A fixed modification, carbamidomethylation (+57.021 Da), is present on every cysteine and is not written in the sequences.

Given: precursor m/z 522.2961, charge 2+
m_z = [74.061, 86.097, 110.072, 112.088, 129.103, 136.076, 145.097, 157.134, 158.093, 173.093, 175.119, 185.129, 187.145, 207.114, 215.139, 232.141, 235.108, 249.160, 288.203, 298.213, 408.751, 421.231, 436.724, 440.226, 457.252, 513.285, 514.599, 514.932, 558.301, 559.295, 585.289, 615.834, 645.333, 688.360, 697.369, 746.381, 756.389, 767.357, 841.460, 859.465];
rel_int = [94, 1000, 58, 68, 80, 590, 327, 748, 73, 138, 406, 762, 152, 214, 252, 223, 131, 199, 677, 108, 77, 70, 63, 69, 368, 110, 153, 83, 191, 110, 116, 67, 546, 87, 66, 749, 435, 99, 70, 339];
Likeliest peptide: ALLTSTPQGR, high
Modifications: none
Molecular formula: C44H78N14O15
Calculated mass: 1042.5771 Da
Precursor error: +0.5 ppm
Matched intensity: 62%
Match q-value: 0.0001
Precursor neutral mass: 1042.578 Da
Residues the ladder does not order: A1-L2, P7-Q8
Identified fragments: immonium T = 74.061; immonium L/I = 86.097; immonium R-NH3 = 112.088; a2+ = 157.134; y1-NH3+ = 158.093; y1+ = 175.119; b2+ = 185.129; internal LT-CO = 187.145; internal LT = 215.139; y2+ = 232.141; b3+ = 298.213; y8-H2O++ = 421.231; y4-NH3+ = 440.226; y4+ = 457.252; y5+ = 558.301; y6+ = 645.333; y7+ = 746.381; y8-H2O+ = 841.460; y8+ = 859.465

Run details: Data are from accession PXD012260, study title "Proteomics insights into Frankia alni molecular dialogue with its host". Sampled organism(s): Frankia alni ACN14a. Sample details: strain: ACN14a. Proteins were digested with trypsin. MS instrument: Q Exactive.